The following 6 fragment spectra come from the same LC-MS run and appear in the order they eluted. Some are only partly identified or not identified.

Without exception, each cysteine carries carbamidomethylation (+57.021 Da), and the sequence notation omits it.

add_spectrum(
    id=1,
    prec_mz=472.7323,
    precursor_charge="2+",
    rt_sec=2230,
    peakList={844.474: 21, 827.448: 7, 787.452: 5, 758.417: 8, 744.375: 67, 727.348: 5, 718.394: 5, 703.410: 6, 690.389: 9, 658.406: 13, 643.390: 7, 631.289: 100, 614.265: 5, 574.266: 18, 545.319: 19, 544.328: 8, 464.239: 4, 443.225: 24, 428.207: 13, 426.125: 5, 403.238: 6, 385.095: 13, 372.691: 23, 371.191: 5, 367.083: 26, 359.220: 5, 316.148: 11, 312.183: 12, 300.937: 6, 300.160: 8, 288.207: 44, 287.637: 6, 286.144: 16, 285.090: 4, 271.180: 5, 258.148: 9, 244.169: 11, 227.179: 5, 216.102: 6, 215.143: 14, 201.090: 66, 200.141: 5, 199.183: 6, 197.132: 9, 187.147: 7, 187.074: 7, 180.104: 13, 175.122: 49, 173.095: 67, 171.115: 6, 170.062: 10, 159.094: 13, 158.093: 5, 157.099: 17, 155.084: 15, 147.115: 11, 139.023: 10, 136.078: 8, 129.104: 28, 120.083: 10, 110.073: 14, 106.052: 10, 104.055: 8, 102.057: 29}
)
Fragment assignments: 631.289 -> y5, 744.375 -> y6, 173.095 -> a2, 201.090 -> b2, 175.122 -> y1, 102.057 -> imm. E, 443.225 -> y3, 372.691 -> y6^2, 574.266 -> y4, 110.073 -> imm. H, 428.207 -> y7-H2O^2, 312.183 -> y2, 316.148 -> y5^2, 104.055 -> imm. M, 300.160 -> int. ELG, 171.115 -> int. LG, 287.637 -> y4^2, 614.265 -> y5-NH3, 727.348 -> y6-NH3, 158.093 -> y1-NH3
ID: AELGMMHR
Probability correct: 99%
Observed mass: 943.450 Da

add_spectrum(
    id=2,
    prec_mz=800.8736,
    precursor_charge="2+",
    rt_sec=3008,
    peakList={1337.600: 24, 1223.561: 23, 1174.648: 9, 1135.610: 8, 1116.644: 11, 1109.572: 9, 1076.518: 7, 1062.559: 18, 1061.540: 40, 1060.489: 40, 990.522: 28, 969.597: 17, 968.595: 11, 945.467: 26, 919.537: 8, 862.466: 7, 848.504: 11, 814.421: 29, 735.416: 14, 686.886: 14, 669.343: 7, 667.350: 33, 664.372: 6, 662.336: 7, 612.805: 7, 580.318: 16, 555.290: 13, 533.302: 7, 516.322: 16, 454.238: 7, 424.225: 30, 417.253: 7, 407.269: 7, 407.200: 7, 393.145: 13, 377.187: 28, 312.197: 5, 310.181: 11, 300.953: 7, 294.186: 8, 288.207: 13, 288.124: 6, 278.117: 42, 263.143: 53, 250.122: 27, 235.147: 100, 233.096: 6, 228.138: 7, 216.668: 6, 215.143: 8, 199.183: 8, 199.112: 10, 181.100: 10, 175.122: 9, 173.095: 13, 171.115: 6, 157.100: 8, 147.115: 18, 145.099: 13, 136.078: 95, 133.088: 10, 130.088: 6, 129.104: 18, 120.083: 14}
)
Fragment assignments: 235.147 -> a2, 136.078 -> imm. Y, 263.143 -> b2, 278.117 -> int. YN, 1060.489 -> y9, 667.350 -> y6, 424.225 -> y3, 814.421 -> y7, 377.187 -> b3, 250.122 -> int. YN-CO, 945.467 -> y8, 1337.600 -> y11, 1223.561 -> y10, 147.115 -> y1, 129.104 -> y1-H2O, 580.318 -> y5, 120.083 -> imm. F, 393.145 -> int. NYD, 310.181 -> y2, 157.100 -> int. GV, 407.200 -> y3-NH3, 130.088 -> y1-NH3
ID: VYNYDMFSGVNYK at M+1
Probability correct: 99%
Observed mass: 1599.733 Da (M+1 peak)

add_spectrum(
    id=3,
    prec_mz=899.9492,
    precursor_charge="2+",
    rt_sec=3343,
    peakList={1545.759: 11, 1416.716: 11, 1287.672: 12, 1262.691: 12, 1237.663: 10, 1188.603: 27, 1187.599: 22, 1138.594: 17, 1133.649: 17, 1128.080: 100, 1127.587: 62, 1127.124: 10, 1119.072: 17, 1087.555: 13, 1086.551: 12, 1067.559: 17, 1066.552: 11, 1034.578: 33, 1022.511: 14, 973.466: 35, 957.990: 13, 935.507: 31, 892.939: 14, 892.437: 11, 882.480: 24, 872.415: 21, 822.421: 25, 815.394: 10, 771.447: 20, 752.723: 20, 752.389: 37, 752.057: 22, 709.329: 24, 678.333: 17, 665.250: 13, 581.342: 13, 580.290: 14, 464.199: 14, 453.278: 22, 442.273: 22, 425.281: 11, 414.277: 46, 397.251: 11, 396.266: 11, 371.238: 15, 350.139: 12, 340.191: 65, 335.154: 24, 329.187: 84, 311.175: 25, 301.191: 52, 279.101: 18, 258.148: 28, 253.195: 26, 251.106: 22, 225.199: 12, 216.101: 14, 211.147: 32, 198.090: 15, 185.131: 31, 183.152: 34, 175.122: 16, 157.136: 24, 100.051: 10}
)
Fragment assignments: 1034.578 -> y8, 935.507 -> y7, 822.421 -> y6, 709.329 -> y5, 251.106 -> a2, 279.101 -> b2, 1133.649 -> y9, 175.122 -> y1, 580.290 -> y4, 665.250 -> b6, 1262.691 -> y10, 350.139 -> b3
ID: DYADAEVVLLEQNYR at M+1
Probability correct: 99%
Observed mass: 1797.884 Da (M+1 peak)

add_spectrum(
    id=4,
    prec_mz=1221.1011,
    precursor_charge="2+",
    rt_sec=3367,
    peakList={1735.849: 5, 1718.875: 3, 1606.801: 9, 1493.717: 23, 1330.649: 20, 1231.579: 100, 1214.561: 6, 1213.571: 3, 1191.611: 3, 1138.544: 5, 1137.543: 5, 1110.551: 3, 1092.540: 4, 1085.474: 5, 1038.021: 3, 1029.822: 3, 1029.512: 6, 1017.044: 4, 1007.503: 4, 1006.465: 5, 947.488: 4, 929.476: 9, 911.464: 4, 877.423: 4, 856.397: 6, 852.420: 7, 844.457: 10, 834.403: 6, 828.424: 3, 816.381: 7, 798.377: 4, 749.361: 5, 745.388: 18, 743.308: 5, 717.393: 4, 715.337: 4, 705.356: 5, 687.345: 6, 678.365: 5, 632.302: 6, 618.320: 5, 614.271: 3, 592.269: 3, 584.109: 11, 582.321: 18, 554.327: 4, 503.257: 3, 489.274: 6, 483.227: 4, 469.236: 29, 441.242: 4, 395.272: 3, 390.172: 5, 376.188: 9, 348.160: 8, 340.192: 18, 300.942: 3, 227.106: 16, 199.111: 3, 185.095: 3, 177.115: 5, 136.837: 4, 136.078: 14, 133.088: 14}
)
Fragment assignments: 1231.579 -> y10, 469.236 -> int. PELE, 1493.717 -> y12, 1330.649 -> y11, 745.388 -> int. PELEIY, 582.321 -> int. PELEI, 340.192 -> int. PEL, 227.106 -> int. PE, 136.078 -> imm. Y, 1606.801 -> y13, 376.188 -> y3, 929.476 -> b8-H2O, 348.160 -> b3-H2O, 834.403 -> b7, 687.345 -> b6-H2O, 1029.512 -> y17-NH3^2, 1214.561 -> y10-NH3, 489.274 -> y4, 749.361 -> y6, 618.320 -> y5, 1735.849 -> y14, 705.356 -> b6, 1006.465 -> y8, 390.172 -> int. YPE, 877.423 -> y7, 947.488 -> b8, 1092.540 -> b9-H2O, 483.227 -> int. PQEQ, 592.269 -> b5, 503.257 -> int. YPEL, 185.095 -> b2-H2O, 1110.551 -> b9, 199.111 -> int. PE-CO, 614.271 -> int. PQEQM, 1191.611 -> b10-H2O, 1038.021 -> y17^2, 1213.571 -> y10-H2O
ID: TTYPELEIYVPQEQMEINDK at M+1
Probability correct: 99%
Observed mass: 2440.188 Da (M+1 peak)

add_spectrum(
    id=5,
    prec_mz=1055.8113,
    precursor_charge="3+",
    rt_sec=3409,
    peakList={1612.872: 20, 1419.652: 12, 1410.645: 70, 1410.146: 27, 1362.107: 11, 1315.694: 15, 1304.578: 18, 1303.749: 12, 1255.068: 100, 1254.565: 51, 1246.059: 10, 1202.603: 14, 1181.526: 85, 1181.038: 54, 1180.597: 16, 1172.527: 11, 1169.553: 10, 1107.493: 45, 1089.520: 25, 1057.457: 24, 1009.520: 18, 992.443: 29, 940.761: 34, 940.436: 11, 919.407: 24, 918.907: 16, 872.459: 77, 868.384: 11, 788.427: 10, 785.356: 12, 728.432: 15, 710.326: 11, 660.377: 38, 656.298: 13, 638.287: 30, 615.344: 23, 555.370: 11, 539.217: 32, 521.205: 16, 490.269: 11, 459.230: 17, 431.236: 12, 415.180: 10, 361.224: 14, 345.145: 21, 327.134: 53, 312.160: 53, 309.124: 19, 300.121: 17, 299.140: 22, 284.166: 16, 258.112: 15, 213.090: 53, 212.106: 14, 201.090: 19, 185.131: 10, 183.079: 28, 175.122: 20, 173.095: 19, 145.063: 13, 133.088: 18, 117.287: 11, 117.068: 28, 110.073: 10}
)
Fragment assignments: 1255.068 -> y21^2+i, 872.459 -> y8, 1410.645 -> b13-H2O, 213.090 -> int. PD, 327.134 -> b4-H2O, 312.160 -> int. PDV, 1254.565 -> y21^2, 1107.493 -> y19^2, 660.377 -> y6, 539.217 -> b6-H2O, 638.287 -> b7-H2O, 992.443 -> y17^2, 183.079 -> b2-H2O, 117.068 -> int. GS-CO, 1410.146 -> y24^2, 919.407 -> y16^2+i, 345.145 -> b4, 175.122 -> y1, 173.095 -> a2, 201.090 -> b2, 1009.520 -> y9, 300.121 -> int. SPD, 459.230 -> int. PDVF, 918.907 -> y16^2, 258.112 -> b3, 361.224 -> y3, 656.298 -> b7, 145.063 -> int. GS, 785.356 -> b8-H2O, 1419.652 -> y12, 868.384 -> y15^2, 490.269 -> y4, 710.326 -> y12^2, 1169.553 -> y10, 110.073 -> imm. H
ID: EAGSPDVFFTEFTNSDSYCHPDGIESVR at M+2
Probability correct: 99%
Observed mass: 3164.412 Da (M+2 peak)

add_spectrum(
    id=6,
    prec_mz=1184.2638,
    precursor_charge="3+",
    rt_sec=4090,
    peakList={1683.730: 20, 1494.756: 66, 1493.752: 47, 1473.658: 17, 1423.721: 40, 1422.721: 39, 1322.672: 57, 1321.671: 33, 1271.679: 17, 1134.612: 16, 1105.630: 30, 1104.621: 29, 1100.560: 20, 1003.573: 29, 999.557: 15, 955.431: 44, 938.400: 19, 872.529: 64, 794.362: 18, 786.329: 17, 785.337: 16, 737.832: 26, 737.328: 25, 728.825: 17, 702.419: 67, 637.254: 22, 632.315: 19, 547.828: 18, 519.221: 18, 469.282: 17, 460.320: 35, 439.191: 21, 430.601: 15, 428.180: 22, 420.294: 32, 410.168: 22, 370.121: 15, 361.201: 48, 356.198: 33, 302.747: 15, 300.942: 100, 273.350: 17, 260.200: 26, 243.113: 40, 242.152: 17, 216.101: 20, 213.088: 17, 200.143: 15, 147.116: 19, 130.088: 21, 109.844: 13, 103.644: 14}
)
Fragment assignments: 702.419 -> y6, 1494.756 -> y14+i, 872.529 -> y8, 1322.672 -> y12+i, 1493.752 -> y14, 955.431 -> b9, 1423.721 -> y13+i, 1422.721 -> y13, 460.320 -> y4, 1321.671 -> y12, 356.198 -> int. IQN, 1105.630 -> y10+i, 1104.621 -> y10, 1003.573 -> y9, 260.200 -> y2, 410.168 -> b4-H2O, 428.180 -> b4, 637.254 -> b6-NH3, 130.088 -> y1-NH3, 216.101 -> b2, 147.116 -> y1, 938.400 -> b9-NH3, 1473.658 -> b14, 469.282 -> int. LIQN
ID: QSPDPEMGIGFENALIQNIATGCTMGINQSLLK at M+3
Probability correct: 70%
Close rivals: QSPDPEMGIGFENALIQN(+0.98)IATGCTMGINQSLLK at M+2 [10%]
Observed mass: 3549.770 Da (M+3 peak)

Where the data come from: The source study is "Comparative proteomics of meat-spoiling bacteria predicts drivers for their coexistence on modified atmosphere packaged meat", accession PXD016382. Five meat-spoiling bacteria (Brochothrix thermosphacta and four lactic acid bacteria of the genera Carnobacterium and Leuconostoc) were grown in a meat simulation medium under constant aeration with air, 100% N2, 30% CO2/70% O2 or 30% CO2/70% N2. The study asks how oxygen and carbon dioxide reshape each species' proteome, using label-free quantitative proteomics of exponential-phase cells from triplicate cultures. Sample details: material: bacterial cells; medium: meat simulation medium; time: exponential growth phase. For digestion, trypsin was used. Mass spectrometer: Q Exactive HF-X. Fragmentation method: HCD.